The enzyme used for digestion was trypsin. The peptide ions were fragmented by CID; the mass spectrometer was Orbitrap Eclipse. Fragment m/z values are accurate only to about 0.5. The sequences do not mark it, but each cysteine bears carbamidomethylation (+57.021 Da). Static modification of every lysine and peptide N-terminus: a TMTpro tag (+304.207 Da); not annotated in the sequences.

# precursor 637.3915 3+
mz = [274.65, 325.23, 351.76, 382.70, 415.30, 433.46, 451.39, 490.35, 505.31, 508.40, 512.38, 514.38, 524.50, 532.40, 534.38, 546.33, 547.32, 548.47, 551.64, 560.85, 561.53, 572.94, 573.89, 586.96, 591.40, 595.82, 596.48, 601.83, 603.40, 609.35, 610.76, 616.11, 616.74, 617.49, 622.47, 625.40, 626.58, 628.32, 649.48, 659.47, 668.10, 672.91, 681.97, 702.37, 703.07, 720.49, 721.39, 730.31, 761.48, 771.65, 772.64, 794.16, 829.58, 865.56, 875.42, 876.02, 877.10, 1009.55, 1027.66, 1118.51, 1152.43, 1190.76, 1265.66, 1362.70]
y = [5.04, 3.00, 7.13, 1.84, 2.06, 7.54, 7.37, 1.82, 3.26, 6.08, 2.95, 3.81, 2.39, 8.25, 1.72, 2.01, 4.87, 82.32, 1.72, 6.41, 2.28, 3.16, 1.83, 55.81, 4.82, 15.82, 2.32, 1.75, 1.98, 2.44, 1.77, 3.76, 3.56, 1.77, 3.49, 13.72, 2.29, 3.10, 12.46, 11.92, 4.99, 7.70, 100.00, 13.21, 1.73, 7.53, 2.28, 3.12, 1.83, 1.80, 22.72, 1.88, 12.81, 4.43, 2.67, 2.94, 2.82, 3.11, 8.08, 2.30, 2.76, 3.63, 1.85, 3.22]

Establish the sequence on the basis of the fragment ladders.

At charge 3+, a precursor m/z of 637.3915 gives a neutral mass of 1909.153 Da.

Stepping through the y ions from the C-terminus, beginning from water plus a proton (19.018):
y1 451.39: +432.37 = K(+304.21)
y2 548.47: +97.08 = P
y3 649.48: +101.01 = T
y4 720.49: +71.01 = A
Beyond the last y ion, up to the whole peptide (MH+): 1189.67 = a gap that this step does not resolve

b series | from N-terminus | start H+ (1.007):
b2 546.33: +545.32 = maybe L/I + Q, after taking off the terminal +304.21; order not shown
b3 659.47: +113.14 = L/I
b4 772.64: +113.17 = L/I
b5 829.58: +56.94 = G
b7 1027.66: +198.08 = maybe P + T, or V + V; order not shown
b8 1190.76: +163.10 = Y
b10 1362.70: +171.94 = maybe A + T, or D + G; order not shown
From: last b ion; to: whole peptide (MH+ - H2O); difference: 529.45 = maybe K(+304.21) + P; order not shown

Putting the steps together: {545.32}LLG{198.08}YATPK. This is not a full sequence. Each L may be isoleucine.

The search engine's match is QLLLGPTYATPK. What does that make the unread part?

545.32 Da is (tmtpro)-QL, whose residues add up to 545.350.
198.08 Da is PT, whose residues add up to 198.100.
Its calculated mass is 1909.153 Da, and the precursor gives 1909.153.

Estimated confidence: 0.99
Explained peaks: y3^2 325.23 | y1 451.39 | b7^2 514.38 | y7-H2O^2 532.40 | b2 546.33 | y2 548.47 | y8-H2O^2 560.85 | b8-H2O^2 586.96 | b8^2 595.82 | b9-H2O^2 622.47 | y3 649.48 | b3 659.47 | b10-H2O^2 672.91 | b10^2 681.97 | y4-H2O 702.37 | y4 720.49 | y4 M+1 721.39 | b4 772.64 | b5 829.58 | y5-H2O 865.56 | b7 1027.66 | b8 1190.76 | b10 1362.70